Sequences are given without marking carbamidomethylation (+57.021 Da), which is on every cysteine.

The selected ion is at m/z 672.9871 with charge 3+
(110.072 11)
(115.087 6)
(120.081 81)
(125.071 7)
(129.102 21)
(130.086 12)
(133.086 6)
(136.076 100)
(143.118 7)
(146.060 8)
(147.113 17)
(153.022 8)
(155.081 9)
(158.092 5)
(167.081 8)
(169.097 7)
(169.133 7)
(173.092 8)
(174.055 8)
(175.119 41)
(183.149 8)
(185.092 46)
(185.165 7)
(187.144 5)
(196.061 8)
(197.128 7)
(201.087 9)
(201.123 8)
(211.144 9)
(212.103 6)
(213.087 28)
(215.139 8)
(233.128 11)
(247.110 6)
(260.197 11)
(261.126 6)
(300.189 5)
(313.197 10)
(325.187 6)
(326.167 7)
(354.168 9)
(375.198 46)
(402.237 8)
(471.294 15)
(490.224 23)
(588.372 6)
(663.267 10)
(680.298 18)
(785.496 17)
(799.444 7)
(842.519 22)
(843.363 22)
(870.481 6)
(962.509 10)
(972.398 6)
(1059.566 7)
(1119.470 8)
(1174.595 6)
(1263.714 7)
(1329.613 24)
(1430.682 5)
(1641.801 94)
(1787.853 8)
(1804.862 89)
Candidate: DPYGVRPLFEYW(kyn)DAER
Probability correct: 90%
Modified residues: oxidation to kynurenine on W12
Formula: C93H129N23O28
Monoisotopic mass: 2015.9377 Da
Share of listed intensity explained: 66%
Backbone bonds with an ion: 10 of 15
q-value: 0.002
Observed mass: 2015.939 Da
Order not fixed by the main ion series: D1-P2, G4-R6, P7-L8, A14-E15
Fragment assignments:
  175.119 y1 +R
  375.198 y3 +AE
  490.224 y4 +D
  680.298 y5 +W(kyn)
  843.363 y6 +Y
  972.398 y7 +E
  1119.470 y8 +F
  1329.613 y10 +PL
  1641.801 y13 +GVR
  1804.862 y14 +Y
  213.087 b2 +DP
  1174.595 b10
  158.092 y1-NH3
  663.267 y5-NH3
  1787.853 y14-NH3
  185.092 a2
  173.092 internal AE-CO
  183.149 internal PL-CO
  201.087 internal AE
  211.144 internal PL
  313.197 internal GVR
  120.081 F immonium
  136.076 Y immonium

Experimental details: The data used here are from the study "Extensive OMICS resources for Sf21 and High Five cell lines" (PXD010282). The study covers Spodoptera frugiperda and Trichoplusia ni. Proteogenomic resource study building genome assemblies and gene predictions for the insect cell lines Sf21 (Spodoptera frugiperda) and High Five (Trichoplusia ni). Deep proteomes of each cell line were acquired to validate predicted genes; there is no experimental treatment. The sample: strain: Sf21; material: cells; extract: tryptic peptides, high pH reversed-phase prefractionated; method: MaxQuant Andromeda peak list, HCD FTMS. Protease for the digest: trypsin. Note that fragments of known charge are reported as if singly charged.